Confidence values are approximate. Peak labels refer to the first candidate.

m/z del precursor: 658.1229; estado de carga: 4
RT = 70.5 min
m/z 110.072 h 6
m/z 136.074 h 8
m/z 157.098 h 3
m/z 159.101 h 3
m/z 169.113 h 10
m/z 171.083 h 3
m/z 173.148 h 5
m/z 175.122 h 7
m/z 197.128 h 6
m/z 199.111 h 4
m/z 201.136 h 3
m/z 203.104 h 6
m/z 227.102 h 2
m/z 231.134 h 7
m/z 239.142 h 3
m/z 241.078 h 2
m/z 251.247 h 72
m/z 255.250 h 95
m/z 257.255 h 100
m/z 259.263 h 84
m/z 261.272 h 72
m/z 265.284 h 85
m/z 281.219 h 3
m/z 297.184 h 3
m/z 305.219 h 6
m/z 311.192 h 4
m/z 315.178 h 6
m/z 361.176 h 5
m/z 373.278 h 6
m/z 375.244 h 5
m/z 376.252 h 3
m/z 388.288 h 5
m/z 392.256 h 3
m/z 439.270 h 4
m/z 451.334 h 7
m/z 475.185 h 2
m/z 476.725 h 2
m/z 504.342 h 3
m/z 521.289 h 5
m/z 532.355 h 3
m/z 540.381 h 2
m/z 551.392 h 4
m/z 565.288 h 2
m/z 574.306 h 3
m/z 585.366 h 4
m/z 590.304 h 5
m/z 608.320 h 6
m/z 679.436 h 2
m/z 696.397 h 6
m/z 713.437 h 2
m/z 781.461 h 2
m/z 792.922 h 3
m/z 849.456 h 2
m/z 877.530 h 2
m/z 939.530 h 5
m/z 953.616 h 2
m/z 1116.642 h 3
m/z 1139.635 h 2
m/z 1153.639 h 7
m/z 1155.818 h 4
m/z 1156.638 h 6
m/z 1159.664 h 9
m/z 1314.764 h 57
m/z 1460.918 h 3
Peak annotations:
ion	m/z
y(5)^2	439.270
b(2)	521.289
b(3)-H2O	590.304
b(3)	608.320
y(3)	679.436
b(9)^2	792.922
y(5)	877.530
Best hit: [TMTpro]-SESQESEAK[TMTpro]PAPTEVK[TMTpro] [probable]
PTMs: a TMTpro tag on the N-terminus, a TMTpro tag on K9 and a TMTpro tag on K16; Elemental formula: C95[13C]21H192N22[15N]6O39; Monoisotopic mass: 2628.4428 Da; Precursor error: +7.5 ppm; Explained intensity: 3%; Bond coverage: 5 of 15; Measured neutral mass: 2628.462 Da; Order taken from the database: S1-E2, Q4-K9, P10-A11, P12-T13, E14-K16

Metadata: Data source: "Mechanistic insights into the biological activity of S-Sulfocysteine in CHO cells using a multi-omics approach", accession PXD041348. Organism of origin: Cricetulus griseus. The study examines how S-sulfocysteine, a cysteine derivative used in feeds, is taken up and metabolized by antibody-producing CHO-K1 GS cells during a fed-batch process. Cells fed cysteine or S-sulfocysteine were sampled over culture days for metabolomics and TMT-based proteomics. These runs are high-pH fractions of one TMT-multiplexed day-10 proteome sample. The sample: run type: fraction series; strain: CHO-K1 GS; material: cells; extract: tryptic peptides, high pH reversed-phase fraction; fraction: fraction 2. Digest: trypsin. MS used: timsTOF Pro.